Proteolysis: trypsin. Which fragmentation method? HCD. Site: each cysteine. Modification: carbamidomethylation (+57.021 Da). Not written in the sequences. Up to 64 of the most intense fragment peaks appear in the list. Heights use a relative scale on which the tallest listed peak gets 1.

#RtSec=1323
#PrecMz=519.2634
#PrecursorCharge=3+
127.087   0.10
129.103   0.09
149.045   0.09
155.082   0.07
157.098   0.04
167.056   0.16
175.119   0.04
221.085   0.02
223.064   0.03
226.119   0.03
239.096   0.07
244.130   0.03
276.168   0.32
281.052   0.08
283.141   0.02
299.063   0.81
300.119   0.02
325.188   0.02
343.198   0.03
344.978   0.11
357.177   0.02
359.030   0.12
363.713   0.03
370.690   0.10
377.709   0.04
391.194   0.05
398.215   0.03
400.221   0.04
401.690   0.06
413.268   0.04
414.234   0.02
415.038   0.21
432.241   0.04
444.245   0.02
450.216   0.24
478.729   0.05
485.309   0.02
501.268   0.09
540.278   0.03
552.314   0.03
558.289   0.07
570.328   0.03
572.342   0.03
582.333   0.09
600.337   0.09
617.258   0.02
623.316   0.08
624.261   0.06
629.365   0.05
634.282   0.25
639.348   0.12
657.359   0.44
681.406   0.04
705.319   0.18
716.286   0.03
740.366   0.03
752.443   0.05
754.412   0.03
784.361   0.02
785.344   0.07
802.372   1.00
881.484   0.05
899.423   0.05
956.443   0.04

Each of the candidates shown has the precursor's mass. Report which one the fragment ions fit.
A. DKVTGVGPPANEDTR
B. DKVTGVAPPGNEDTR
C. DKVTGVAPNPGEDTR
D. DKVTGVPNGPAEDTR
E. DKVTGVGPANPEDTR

The answer is A. Match counts for b and y ions: 19 for A, 11 for B, 10 for C, 10 for D and 17 for E.

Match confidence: 99%
Fragment ions: 175.12 (y1), 276.17 (y2), 391.19 (y3), 634.28 (y5), 705.32 (y6), 802.37 (y7), 401.69 (y7²⁺), 899.42 (y8), 450.22 (y8²⁺), 956.44 (y9), 478.73 (y9²⁺), 244.13 (b2), 343.20 (b3), 444.25 (b4), 501.27 (b5), 600.34 (b6), 657.36 (b7), 754.41 (b8), 377.71 (b8²⁺), 617.26 (y5-NH3), 784.36 (y7-H2O), 785.34 (y7-NH3), 226.12 (b2-H2O), 325.19 (b3-H2O), 639.35 (b7-H2O), 572.34 (a6), 629.37 (a7), 127.09 (internal GP-CO), 129.10 (internal GV-CO), 155.08 (internal GP), 157.10 (internal GV), 283.14 (internal PAN), 624.26 (internal PPANED)